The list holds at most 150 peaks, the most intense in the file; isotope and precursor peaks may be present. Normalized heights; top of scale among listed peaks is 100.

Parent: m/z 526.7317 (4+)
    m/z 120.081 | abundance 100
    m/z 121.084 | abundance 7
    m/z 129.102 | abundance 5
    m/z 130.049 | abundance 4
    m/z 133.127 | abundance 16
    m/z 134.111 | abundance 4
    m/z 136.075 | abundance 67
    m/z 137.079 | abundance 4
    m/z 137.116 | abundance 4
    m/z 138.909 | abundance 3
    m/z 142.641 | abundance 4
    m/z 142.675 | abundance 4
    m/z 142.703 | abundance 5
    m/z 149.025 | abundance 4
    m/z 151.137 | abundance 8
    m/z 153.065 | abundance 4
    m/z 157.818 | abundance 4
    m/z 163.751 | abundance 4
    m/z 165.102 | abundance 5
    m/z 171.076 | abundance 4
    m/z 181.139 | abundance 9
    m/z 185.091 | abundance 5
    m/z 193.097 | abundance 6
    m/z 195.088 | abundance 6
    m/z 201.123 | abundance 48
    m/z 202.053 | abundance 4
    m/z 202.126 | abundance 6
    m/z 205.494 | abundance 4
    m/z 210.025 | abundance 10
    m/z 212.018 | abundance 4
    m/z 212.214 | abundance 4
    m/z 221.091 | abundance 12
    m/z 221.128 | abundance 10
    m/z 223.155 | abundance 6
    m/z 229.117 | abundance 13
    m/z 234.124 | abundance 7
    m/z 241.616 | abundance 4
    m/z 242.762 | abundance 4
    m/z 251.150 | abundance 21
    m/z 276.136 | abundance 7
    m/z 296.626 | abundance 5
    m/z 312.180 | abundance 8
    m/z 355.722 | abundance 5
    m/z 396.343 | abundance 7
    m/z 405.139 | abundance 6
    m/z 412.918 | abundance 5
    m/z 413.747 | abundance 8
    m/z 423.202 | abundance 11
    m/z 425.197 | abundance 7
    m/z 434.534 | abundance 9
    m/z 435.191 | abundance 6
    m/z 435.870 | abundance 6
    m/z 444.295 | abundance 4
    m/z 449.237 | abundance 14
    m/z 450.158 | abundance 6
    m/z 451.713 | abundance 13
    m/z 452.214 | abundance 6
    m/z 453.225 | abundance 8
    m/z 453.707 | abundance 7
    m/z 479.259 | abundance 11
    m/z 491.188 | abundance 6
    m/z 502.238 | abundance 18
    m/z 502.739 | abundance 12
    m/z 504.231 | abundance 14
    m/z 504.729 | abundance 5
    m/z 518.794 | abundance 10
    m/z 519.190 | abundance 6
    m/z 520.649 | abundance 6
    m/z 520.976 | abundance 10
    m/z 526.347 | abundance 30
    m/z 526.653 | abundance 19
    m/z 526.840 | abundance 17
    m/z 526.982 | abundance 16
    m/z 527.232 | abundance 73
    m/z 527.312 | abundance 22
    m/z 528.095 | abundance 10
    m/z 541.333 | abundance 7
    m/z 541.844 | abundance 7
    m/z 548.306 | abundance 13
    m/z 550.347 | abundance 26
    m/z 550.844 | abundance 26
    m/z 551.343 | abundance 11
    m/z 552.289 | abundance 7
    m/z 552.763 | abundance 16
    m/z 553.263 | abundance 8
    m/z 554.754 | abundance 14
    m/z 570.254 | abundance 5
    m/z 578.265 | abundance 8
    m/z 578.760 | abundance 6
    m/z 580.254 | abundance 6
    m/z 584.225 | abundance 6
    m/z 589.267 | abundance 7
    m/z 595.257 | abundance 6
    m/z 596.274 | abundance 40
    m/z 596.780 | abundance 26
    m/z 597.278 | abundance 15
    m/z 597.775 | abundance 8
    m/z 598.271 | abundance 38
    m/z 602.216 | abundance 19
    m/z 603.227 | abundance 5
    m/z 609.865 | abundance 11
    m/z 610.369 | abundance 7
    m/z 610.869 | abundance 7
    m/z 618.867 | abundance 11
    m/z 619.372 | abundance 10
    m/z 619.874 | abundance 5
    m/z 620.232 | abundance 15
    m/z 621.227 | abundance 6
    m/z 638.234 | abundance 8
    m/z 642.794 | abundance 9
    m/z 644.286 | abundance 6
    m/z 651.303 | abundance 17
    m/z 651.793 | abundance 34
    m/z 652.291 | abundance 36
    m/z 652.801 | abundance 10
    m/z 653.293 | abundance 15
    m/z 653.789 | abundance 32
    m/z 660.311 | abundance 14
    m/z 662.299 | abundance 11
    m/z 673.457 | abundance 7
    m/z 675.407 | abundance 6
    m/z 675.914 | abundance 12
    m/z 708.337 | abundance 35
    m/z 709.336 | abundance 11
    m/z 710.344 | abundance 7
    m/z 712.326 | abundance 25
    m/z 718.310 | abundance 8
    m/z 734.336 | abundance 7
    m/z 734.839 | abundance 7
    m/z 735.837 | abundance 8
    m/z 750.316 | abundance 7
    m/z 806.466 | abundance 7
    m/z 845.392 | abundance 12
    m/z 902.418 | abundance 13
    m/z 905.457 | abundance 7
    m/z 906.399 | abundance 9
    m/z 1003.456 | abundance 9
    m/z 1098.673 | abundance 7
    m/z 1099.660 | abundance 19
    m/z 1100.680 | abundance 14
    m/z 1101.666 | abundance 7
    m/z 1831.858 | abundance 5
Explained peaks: 120.081 imm F | 136.075 imm Y | 596.274 y10(2+) | 652.291 y11-NH3(2+) iso1 | 708.337 y5 | 651.793 y11-NH3(2+) | 596.780 y10(2+) iso1 | 502.238 y8(2+) | 651.303 y11-H2O(2+) | 552.763 y9(2+) | 620.232 b7-H2O | 597.278 y10(2+) iso2 | 660.311 y11(2+) | 449.237 y3 | 451.713 y7(2+) | 548.306 y4 | 902.418 y7 | 502.739 y8(2+) iso1 | 845.392 y6 | 221.091 b2 | 709.336 y5 iso1 | 423.202 y6(2+) | 181.139 y1 | 1003.456 y8 | 312.180 y2 | 553.263 y9(2+) iso1 | 597.775 y10(2+) iso3 | 638.234 b7 | 710.344 y5 iso2 | 121.084 imm F iso1 | 193.097 a2 | 452.214 y7(2+) iso1 | 450.158 b5 | 519.190 b6-H2O | 137.079 imm Y iso1
Best candidate: YGDGGSTFQSTTGHC[+57.0215]VHMR[+6.0201] (firm)
Elemental formula: C80[13C]6H128N28O30S2 | Theoretical neutral mass: 2102.8994 Da | Precursor mass error: -0.8 ppm | Matched intensity: 37% | Species: Homo sapiens | Precursor neutral mass: 2102.898 Da | Stretches of unproven order: Y1-G2, D3-G5, S6-T7

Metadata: The sample was prepared from Homo sapiens. Sample details: strain: HEK293T; material: cells; extract: FLAG pull-down of PP7-tagged RNA. The sample was digested using trypsin. Run on Orbitrap Fusion, fragmented with HCD.